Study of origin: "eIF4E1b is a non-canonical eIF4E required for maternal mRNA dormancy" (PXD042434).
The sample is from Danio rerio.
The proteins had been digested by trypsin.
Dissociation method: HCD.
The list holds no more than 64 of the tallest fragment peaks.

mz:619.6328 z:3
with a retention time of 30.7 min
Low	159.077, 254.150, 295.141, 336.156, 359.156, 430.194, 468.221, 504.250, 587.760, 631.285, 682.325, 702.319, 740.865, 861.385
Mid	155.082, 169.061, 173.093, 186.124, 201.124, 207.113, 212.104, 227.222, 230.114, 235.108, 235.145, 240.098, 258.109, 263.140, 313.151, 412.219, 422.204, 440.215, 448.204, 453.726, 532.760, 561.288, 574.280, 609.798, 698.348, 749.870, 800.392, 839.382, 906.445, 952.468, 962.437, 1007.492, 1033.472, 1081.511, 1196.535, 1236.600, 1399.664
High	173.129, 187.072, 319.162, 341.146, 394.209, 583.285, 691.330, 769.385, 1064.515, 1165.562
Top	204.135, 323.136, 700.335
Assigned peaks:
- y2, 204.14
- y3, 319.16
- y4, 448.20
- y5, 561.29
- y6, 698.35
- y7, 769.39
- y8, 906.45
- y8^2, 453.73
- y9, 1007.49
- y9^2, 504.25
- y10, 1064.52
- y10^2, 532.76
- y11, 1165.56
- y11^2, 583.29
- y12, 1236.60
- y13, 1399.66
- y13^2, 700.34
- y14^2, 749.87
- y15^2, 800.39
- b2, 187.07
- b3, 258.11
- b4, 359.16
- y2-18, 186.12
- y4-18, 430.19
- y11-18^2, 574.28
- y12-18^2, 609.80
- y13-18^2, 691.33
- y14-18^2, 740.87
- b2-18, 169.06
- b3-18, 240.10
- b4-18, 341.15
- b5-18, 440.22
- a2, 159.08
- a3, 230.11
- AT-18 internal, 155.08
- AT internal, 173.09
- TV-28 internal, 173.13
- TV internal, 201.12
- YA-28 internal, 207.11
- YA internal, 235.11
- VY-28 internal, 235.15
- VY internal, 263.14
- YAT internal, 336.16
Hits:
1. EGATVYATGTHAHLEDGK: 0.99
Chemical formula: C79H121N23O29
Theoretical neutral mass: 1855.8701 Da
Intensity explained: 75%
Bond coverage: 15 of 17
From protein: Pyrroline-5-carboxylate reductase (pycr1b, F1RDD0)
Position in protein: 130-147
Precursor neutral mass: 1855.877 Da
Stretches of unproven order: E1-G2, G17-K18